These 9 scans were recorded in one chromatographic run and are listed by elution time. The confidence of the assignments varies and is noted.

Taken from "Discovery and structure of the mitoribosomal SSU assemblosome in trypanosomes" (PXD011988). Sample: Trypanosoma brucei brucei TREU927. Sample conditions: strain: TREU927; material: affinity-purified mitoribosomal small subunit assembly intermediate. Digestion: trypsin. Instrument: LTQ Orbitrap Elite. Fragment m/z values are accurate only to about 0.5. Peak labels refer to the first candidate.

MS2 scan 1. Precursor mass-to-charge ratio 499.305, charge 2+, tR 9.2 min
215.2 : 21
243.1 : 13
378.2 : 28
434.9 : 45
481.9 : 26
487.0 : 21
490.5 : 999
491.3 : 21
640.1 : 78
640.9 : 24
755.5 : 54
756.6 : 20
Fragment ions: y7 = 755.5, y7++ = 378.2, y8++ +I = 434.9, b2 +EI = 243.1, a2 = 215.2, precursor-H2O++ = 490.5, y7 isotope = 756.6
Proposed peptide: EIGPVNIKK
Confidence: 90%
Alternatives: nothing close

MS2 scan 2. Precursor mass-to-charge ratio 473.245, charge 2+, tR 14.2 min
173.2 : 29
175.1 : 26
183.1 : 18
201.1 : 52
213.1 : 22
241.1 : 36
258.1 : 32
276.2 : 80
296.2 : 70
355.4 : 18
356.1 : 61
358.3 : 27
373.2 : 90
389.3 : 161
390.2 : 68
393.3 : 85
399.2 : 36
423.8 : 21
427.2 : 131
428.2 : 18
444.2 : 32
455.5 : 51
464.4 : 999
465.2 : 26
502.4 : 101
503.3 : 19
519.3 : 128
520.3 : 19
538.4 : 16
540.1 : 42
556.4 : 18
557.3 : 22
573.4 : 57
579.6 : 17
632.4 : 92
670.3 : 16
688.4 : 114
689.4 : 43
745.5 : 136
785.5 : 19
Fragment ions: y1 +R = 175.1, y2 +T = 276.2, y3 +I = 389.3, y4 +L = 502.4, y5 +A = 573.4, y6 +D = 688.4, y7++ +P = 393.3, b2 +C(cam)P = 258.1, b3 +D = 373.2, b4 +A = 444.2, b5 +L = 557.3, b2-NH3 = 241.1, b3-NH3 = 356.1, precursor-H2O++ = 464.4, y4 isotope = 503.3, y6 isotope = 689.4
Proposed peptide: C(cam)PDALITR
Confidence: 99%
Alternatives: nothing close

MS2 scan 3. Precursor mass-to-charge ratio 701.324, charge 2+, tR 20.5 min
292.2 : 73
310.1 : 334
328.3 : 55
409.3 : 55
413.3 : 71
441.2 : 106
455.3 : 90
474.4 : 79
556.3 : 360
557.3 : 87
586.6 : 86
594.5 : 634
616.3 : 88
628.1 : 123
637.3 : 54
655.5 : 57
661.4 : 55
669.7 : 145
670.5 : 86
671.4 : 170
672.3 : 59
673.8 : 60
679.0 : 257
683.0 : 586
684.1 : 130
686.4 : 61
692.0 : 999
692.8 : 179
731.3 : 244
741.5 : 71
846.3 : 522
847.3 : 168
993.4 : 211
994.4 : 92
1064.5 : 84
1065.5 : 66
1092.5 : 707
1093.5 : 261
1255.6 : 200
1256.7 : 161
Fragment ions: y2 +YK = 310.1, y3 +V = 409.3, y4 +F = 556.3, y5 +D = 671.4, b5 = 616.3, b6 +D = 731.3, b7 +D = 846.3, b8 +F = 993.4, b9 +V = 1092.5, b10 +Y = 1255.6, y2-H2O = 292.2, precursor-H2O++ = 692.0, y4 isotope = 557.3, y5 isotope = 672.3, b7 isotope = 847.3, b8 isotope = 994.4, b9 isotope = 1093.5, b10 isotope = 1256.7
Proposed peptide: RLGC(cam)EDDFVYK
Confidence: 99%
Alternatives: nothing close

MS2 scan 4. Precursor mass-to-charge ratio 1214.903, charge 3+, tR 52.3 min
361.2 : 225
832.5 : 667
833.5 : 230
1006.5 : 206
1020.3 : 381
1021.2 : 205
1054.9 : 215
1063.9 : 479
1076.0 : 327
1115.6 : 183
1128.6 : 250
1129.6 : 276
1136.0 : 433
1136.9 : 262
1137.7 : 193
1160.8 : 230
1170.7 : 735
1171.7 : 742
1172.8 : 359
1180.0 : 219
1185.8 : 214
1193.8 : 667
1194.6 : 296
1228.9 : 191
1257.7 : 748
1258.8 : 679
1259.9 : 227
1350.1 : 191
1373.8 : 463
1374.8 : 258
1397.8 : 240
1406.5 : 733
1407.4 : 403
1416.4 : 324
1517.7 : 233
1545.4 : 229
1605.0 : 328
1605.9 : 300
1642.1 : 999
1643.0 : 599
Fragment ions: y2 +WR = 361.2, y6 = 832.5, y9 +PQL = 1170.7, y10 +S = 1257.7, y13 +SFI = 1605.0, y20++ = 1136.0, y28+++ = 1076.0, b12 = 1373.8, b19++ = 1020.3, b20++ +S = 1063.9, b22++ +FI = 1193.8, b25++ +SPQ = 1350.1, b26++ +L = 1406.5, b30++ = 1642.1, b20-H2O++ or b20-NH3++ = 1054.9, y6 isotope = 833.5, b12 isotope = 1374.8, y13 isotope = 1605.9
Proposed peptide: STNDRLTQQDVDNASGQAHSFISPQLPQMDWR
Confidence: 90%
Alternatives: nothing close

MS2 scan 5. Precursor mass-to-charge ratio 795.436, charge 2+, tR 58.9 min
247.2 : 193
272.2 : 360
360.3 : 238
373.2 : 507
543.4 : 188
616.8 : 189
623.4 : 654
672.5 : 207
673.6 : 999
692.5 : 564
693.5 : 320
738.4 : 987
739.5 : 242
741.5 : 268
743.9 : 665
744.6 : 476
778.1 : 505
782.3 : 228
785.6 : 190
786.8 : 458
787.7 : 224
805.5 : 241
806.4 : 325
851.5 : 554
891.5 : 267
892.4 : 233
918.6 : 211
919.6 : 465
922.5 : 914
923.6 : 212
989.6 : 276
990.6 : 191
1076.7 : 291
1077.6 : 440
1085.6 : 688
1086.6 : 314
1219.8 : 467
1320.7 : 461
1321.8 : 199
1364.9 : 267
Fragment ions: y6 = 692.5, y7 +L = 805.5, y8 +L = 918.6, y9 +A = 989.6, y10 +S = 1076.7, b7 = 672.5, b8 +L = 785.6, precursor-H2O++ = 786.8, y6 isotope = 693.5, y9 isotope = 990.6
Proposed peptide: LLTDASALLEETVSK
Confidence: 90%
Alternatives: nothing close

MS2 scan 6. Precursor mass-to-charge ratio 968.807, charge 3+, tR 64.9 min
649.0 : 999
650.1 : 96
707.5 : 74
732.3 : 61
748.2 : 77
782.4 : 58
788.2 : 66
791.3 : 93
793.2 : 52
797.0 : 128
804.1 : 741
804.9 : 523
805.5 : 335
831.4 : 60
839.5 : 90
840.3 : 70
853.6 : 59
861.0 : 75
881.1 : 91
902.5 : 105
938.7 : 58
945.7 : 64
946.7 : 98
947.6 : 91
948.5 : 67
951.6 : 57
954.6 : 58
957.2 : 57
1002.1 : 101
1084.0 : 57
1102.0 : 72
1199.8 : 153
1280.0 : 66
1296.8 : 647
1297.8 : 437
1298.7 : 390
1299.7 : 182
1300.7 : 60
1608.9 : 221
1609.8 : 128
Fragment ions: y7 = 831.4, y11 = 1199.8, y12 +P = 1296.8, y12++ = 649.0, y15++ +PNV = 804.1, y19++ = 1084.0, b12 = 1608.9, b12++ = 804.9, b13++ +P = 853.6, b6 or y8 = 902.5, b16++ or y18++ = 1002.1, y12 isotope = 1297.8, b12 isotope = 1609.8
Proposed peptide: WWHTQYPWLPNVPPEAAQIDEAQK
Confidence: 90%
Alternatives: nothing close

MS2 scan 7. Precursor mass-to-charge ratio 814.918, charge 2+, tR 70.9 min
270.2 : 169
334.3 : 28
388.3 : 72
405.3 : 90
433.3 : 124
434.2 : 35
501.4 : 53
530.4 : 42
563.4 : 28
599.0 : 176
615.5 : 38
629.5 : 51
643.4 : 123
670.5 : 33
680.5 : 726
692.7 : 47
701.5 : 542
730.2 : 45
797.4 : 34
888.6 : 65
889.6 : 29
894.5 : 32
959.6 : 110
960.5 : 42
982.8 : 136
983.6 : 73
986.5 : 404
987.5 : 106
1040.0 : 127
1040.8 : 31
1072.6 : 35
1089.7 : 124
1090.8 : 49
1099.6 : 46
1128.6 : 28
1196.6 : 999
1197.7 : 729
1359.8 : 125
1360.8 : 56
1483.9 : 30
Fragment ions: y4 = 563.4, y7 +PYY = 986.5, y8 +L = 1099.6, y9 +P = 1196.6, y9++ = 599.0, y10 +Y = 1359.8, y10++ = 680.5, b3 +GLV = 270.2, b4 +Y = 433.3, b5 +P = 530.4, b6 +L = 643.4, a4 = 405.3, a6 = 615.5, b4 isotope = 434.2, y7 isotope = 987.5, y9 isotope = 1197.7, y10 isotope = 1360.8
Proposed peptide: GLVYPLPYYAMWR
Confidence: 99%
Alternatives: nothing close

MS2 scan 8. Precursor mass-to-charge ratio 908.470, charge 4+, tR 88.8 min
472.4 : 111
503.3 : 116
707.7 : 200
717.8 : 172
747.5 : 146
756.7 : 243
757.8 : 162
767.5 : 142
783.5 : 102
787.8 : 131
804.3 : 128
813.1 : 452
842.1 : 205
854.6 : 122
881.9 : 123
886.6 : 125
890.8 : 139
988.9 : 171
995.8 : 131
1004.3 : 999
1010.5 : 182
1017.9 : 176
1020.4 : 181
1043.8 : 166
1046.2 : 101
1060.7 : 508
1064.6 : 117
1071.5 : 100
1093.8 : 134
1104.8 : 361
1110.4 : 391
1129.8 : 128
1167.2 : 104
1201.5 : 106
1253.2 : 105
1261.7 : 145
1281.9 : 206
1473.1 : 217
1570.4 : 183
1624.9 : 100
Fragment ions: y5 = 503.3, y10 = 886.6, y20++ = 1004.3, y21++ +L = 1060.7, y21+++ = 707.7, y25++ = 1281.9, y28+++ +WSQ = 988.9, b4 = 472.4, b13++ = 756.7, b14 +L = 1624.9, b14++ = 813.1, b29+++ = 1043.8, b7 or b22+++ = 854.6, y22++ or b31+++ = 1110.4
Proposed peptide: RAEDPVWSQDDIVLPSFLEPEHAIGAAIASLGAR
Confidence: 90%
Alternatives: nothing close

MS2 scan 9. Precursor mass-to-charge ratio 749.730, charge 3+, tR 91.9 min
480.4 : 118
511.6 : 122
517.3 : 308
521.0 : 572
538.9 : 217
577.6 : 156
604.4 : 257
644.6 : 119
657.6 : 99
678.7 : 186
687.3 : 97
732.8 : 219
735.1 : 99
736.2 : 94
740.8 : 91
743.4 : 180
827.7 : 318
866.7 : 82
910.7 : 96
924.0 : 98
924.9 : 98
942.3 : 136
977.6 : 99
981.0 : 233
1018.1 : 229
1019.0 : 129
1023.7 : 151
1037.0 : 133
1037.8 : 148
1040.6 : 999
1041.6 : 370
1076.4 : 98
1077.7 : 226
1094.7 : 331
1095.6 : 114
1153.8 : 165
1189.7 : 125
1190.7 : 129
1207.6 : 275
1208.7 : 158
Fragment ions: y6 = 743.4, y9 +PSL = 1040.6, y9++ = 521.0, y10 +L = 1153.8, y10++ = 577.6, b10 = 1094.7, b11 +L = 1207.6, b11++ = 604.4, y9-NH3 = 1023.7, b9-H2O = 977.6, b10-H2O++ = 538.9, y9 isotope = 1041.6, b10 isotope = 1095.6, b11 isotope = 1208.7
Proposed peptide: NVGMEYAETVLPSLVNEIIR
Confidence: 60%
Alternatives: nothing close